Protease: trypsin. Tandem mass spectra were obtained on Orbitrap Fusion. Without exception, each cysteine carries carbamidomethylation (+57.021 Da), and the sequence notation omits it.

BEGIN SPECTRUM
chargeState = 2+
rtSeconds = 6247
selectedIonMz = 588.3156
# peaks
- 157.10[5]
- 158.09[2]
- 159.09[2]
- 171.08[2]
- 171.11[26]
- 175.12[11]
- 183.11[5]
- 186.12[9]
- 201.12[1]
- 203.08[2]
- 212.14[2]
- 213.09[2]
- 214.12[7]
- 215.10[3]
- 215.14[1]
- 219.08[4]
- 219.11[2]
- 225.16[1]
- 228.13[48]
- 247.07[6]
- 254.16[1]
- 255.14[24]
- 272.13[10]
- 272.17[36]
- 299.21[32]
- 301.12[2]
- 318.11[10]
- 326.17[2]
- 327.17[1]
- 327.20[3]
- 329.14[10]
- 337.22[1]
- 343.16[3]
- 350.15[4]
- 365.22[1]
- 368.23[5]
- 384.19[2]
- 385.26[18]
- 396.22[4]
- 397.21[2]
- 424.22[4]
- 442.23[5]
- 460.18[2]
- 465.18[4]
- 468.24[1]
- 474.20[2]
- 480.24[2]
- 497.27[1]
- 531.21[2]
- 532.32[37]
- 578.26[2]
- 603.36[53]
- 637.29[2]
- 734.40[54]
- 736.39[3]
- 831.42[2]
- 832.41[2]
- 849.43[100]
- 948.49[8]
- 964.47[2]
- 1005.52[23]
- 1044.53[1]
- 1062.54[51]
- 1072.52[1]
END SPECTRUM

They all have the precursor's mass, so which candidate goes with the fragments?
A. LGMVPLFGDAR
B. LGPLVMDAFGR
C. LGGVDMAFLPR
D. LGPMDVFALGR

C. b and y ions matched: 4 for A, 4 for B, 14 for C and 5 for D.

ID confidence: confident, 99%
Interpreted peaks:
mz,ion
157.10,int(GV)
158.09,y1-NH3
171.11,b2
175.12,y1
203.08,int(MA)
214.12,int(GGV)
215.10,int(VD)
219.08,int(DM-CO)
219.11,int(AF)
228.13,b3
247.07,int(DM)
254.16,y2-H2O
255.14,y2-NH3
272.13,int(GVD)
272.17,y2
299.21,a4
318.11,int(DMA)
327.20,b4
329.14,int(GGVD)
350.15,int(MAF)
368.23,y3-NH3
385.26,y3
424.22,b5-H2O
442.23,b5
465.18,int(DMAF)
532.32,y4
603.36,y5
734.40,y6
831.42,y7-H2O
832.41,y7-NH3
849.43,y7
948.49,y8
1005.52,y9
1044.53,y10-H2O
1062.54,y10